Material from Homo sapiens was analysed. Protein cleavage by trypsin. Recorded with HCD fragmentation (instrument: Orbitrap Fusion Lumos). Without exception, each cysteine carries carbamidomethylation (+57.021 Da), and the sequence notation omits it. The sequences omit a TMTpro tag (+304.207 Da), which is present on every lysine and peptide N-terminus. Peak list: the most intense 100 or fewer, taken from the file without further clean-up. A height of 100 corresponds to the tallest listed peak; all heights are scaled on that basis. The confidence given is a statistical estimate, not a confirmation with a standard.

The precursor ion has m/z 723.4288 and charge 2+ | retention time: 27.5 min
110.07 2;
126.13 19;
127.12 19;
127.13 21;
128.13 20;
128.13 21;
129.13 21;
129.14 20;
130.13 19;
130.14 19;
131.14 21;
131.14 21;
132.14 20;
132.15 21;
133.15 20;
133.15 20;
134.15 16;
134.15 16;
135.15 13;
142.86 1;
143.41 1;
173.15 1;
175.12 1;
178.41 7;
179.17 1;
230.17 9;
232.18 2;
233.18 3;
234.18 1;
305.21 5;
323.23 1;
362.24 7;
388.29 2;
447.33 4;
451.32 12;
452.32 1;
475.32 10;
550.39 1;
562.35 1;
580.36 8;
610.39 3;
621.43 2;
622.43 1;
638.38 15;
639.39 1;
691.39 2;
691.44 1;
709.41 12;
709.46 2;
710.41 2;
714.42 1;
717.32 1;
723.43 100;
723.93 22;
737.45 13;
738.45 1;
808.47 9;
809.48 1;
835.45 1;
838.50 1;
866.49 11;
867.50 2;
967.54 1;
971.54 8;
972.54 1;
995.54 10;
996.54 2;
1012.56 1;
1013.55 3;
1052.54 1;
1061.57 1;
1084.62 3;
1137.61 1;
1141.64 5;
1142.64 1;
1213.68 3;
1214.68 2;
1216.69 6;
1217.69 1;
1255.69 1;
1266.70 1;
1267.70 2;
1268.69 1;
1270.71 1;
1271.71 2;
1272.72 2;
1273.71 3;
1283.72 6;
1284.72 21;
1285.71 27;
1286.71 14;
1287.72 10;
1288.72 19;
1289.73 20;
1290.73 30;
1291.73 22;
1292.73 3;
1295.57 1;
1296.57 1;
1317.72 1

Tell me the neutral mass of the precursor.
With 1.00728 as the proton mass, (m/z − 1.00728) × 2 = 1444.843 Da.

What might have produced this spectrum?
1) GLYVEEK (near certain)

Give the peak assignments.
- p++, 723.43
- p++ 13C, 723.93
- tag reporter, 128.13
- tag reporter, 127.13
- tag reporter, 132.15
- tag reporter, 131.14
- tag reporter, 131.14
- tag reporter, 129.13
- tag reporter, 129.14
- tag reporter, 132.14
- tag reporter, 133.15
- tag reporter, 133.15
- tag reporter, 128.13
- tag reporter, 127.12
- tag reporter, 126.13
- tag reporter, 130.13
- tag reporter, 130.14
- tag reporter, 134.15
- tag reporter, 134.15
- b3+, 638.38
- tag reporter, 135.15
- b4+, 737.45
- y1+, 451.32
- y3+, 709.41
- b5+, 866.49
- b2+, 475.32
- b6+, 995.54
- y4+, 808.47
- y5+, 971.54
- y2+, 580.36
- b1+, 362.24
- tag ion, 305.21
- a2+, 447.33
- a3+, 610.39
- y6+, 1084.62
- a4+, 709.46
- b5+ 13C, 867.50
- y3-H2O+, 691.39
- b6+ 13C, 996.54
- y3+ 13C, 710.41
- b3+ 13C, 639.39
- b4+ 13C, 738.45
- y5+ 13C, 972.54
- p-H2O++, 714.42
- a6+, 967.54
- y4+ 13C, 809.48
- a5+, 838.50
- y1+ 13C, 452.32
- y2-H2O+, 562.35